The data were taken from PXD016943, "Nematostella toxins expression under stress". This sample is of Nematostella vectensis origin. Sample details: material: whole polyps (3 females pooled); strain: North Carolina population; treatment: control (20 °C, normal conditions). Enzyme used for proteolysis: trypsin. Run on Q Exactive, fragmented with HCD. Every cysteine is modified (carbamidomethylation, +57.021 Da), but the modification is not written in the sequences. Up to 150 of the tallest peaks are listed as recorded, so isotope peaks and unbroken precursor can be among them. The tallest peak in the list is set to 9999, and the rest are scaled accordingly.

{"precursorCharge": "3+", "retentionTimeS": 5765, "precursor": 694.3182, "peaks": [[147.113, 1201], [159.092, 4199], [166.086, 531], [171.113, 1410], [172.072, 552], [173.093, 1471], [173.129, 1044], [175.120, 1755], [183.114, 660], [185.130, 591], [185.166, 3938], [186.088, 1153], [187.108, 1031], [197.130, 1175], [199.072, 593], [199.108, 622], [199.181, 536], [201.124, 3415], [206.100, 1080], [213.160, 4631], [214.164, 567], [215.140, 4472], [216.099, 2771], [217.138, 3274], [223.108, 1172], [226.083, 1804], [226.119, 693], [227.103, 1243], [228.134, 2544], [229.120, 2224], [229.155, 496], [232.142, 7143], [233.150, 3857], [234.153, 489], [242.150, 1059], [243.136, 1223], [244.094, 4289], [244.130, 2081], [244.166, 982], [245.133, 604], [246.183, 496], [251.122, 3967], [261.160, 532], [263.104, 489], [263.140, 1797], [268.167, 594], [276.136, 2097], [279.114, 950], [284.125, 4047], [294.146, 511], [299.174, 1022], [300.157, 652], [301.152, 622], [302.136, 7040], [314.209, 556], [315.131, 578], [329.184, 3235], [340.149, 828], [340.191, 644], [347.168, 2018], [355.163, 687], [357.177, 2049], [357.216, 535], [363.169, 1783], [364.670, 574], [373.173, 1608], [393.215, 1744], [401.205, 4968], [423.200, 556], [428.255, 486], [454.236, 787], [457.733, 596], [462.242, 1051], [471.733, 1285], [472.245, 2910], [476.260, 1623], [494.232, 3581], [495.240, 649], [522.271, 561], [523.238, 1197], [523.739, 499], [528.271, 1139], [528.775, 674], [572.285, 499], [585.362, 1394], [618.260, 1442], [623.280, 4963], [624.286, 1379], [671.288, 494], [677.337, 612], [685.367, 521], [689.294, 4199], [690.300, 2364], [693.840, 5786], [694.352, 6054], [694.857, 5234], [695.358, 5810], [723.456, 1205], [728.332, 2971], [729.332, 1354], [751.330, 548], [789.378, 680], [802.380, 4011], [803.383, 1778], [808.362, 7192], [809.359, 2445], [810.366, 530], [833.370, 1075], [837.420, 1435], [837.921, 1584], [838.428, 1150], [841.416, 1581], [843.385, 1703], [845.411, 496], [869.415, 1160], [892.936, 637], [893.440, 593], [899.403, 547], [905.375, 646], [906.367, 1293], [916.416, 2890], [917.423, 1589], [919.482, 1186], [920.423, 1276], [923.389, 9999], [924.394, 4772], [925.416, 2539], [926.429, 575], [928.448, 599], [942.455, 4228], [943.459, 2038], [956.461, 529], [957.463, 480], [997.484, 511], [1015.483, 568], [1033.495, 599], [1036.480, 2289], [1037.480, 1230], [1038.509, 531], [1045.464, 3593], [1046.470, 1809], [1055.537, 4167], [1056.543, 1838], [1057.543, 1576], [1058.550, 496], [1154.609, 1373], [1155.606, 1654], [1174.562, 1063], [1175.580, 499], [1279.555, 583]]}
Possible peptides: {"KNMEDAINELDGQEFDGR": "99%"}
Mods: none
Formula: C85H133N25O34S
Intensity explained: 32%
Cleavages seen: 13 of 17
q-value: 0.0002
Taxon: Nematostella vectensis
Order taken from the database: K1-D5
Fragment annotation: y8 at 923.39 | y7 at 808.36 | y2 at 232.14 | y5 at 623.28 | y8 M+1 at 924.39 | b6 at 689.29 | b7 at 802.38 | b9 at 1045.46 | y4 at 494.23 | b8 at 916.42 | b16(2+) at 925.42 | y7 M+1 at 809.36 | b6 M+1 at 690.30 | y9 at 1036.48 | internal INE at 357.18 | y3 at 347.17 | b9 M+1 at 1046.47 | b7 M+1 at 803.38 | y1 at 175.12 | b8 M+1 at 917.42 | b5 at 618.26 | y5 M+1 at 624.29 | y8-17 at 906.37 | y9 M+1 at 1037.48 | b9(2+) at 523.24 | internal AIN at 299.17 | b2-17 at 226.12 | internal DAI at 300.16 | y4 M+1 at 495.24 | y8-18 at 905.38 | y11 at 1279.56 | internal GQE at 315.13 | y6 at 751.33 | b8-17 at 899.40 | y7 M+2 at 810.37 | b9(2+) M+1 at 523.74 | b6-18 at 671.29